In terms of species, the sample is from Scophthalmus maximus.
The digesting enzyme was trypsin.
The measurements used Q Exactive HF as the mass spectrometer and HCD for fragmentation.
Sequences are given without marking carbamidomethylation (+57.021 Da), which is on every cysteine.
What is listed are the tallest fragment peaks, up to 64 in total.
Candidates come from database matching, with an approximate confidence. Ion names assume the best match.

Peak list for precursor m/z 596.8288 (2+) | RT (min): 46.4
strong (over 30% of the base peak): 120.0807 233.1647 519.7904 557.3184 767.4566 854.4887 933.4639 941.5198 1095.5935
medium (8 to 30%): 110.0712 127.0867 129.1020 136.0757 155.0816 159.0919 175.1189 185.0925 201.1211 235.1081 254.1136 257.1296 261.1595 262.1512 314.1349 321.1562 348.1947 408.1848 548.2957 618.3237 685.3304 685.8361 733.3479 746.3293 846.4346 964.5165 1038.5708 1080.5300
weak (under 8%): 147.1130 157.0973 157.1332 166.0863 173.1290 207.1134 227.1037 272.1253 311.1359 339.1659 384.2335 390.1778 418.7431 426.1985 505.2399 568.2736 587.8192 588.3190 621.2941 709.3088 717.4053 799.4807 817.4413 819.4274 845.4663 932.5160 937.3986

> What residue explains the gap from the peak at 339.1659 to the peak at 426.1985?
They sit 87.0326 apart, and that matches serine (S) (residue mass 87.0320).

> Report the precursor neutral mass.
1191.643 Da, the result of (m/z minus 1.00728) times 2.

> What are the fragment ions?
ion	m/z
y1 +R	175.1189
y4 +PWV	557.3184
y6 +PL	767.4566
y6++	384.2335
y7 +S	854.4887
y8 +S	941.5198
y9 +P	1038.5708
y9++	519.7904
y10 +G	1095.5935
y10++	548.2957
b2 +PG	155.0816
b4 +PS	339.1659
b5 +S	426.1985
y7-H2O++	418.7431
b4-H2O	321.1562
b5-H2O	408.1848
b6-H2O	505.2399
b7-H2O	618.3237
a2	127.0867
precursor-H2O++	587.8192
precursor-NH3++	588.3190
PS-CO internal	157.0973
PS internal	185.0925
PSS-H2O internal	254.1136
PSS internal	272.1253
immonium W	159.0919

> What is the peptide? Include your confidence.
* PGPSSPLPWVR 99%

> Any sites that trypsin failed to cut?
Count: 0.

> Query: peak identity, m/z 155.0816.
Assignment for m/z 155.0816: b2, i.e. the first 2 residues (PG), charge 1+.

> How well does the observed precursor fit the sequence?
The mass error is +2.5 ppm, as the calculated m/z is 596.8273.